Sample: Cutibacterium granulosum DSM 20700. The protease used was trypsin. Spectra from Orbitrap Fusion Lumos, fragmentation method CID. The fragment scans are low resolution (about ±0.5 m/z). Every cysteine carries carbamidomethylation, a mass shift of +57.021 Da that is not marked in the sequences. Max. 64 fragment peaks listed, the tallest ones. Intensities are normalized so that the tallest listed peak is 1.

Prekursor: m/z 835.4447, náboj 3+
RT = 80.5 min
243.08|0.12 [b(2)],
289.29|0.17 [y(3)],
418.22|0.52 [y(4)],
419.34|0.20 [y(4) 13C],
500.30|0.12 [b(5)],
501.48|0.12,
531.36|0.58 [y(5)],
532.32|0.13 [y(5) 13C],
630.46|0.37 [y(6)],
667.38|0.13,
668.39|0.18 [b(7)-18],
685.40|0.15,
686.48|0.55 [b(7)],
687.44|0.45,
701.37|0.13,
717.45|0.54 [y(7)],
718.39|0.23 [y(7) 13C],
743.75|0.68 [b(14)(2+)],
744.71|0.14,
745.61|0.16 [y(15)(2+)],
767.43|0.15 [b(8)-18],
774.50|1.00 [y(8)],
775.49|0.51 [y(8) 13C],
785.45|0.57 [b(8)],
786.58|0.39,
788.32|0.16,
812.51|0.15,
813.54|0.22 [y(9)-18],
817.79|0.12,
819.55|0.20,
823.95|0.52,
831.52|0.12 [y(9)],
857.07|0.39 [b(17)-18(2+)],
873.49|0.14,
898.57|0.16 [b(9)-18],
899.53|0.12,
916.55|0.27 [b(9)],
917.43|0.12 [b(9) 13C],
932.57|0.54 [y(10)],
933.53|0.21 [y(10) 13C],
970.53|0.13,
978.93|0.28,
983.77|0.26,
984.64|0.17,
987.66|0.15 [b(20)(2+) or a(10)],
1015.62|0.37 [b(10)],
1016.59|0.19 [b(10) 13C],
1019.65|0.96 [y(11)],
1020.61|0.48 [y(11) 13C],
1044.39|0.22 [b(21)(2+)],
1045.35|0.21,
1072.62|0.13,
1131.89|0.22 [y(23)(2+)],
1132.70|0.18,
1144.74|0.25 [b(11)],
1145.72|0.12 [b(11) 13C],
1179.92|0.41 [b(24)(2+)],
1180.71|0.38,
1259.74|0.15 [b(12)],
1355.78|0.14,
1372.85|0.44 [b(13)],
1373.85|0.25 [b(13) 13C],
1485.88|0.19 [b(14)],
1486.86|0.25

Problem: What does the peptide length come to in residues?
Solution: Residue count: 25.

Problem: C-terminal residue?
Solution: K, lysine.

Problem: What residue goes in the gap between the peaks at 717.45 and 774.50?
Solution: The peaks are 57.05 apart, matching glycine (G) with residue mass 57.02.

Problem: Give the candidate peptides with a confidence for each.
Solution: IELGSSVVMVEDLISTGGSVIEAAK
Estimated probability: 99%

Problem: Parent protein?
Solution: Orotate phosphoribosyltransferase (pyrE, U1F323), residues 117 to 141.

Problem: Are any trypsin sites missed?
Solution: There are none.